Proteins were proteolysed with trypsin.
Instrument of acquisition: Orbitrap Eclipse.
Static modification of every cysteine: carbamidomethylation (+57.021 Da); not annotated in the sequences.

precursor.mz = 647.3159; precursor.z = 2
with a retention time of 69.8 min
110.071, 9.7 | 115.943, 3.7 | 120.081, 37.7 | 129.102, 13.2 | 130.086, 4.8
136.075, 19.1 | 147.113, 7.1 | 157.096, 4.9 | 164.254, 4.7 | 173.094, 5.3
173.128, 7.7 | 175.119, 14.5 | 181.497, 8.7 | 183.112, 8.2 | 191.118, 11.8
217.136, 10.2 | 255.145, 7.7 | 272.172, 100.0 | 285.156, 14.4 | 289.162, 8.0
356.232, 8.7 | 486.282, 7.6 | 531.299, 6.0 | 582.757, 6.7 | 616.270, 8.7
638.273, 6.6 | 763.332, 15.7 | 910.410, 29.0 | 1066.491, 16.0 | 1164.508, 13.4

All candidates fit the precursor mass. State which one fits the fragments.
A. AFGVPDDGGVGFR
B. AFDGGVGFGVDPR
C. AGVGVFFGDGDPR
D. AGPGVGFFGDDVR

(C)
The matched b and y ions number 1 for A, 2 for B, 8 for C and 1 for D.

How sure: 99%
Peak labels: y1 (175.119), y2 (272.172), y6 (616.270), y7 (763.332), y8 (910.410), y10 (1066.491), b4 (285.156), b6 (531.299), y2-NH3 (255.145), GV-CO internal (129.102), GV internal (157.096), Imm-F (120.081)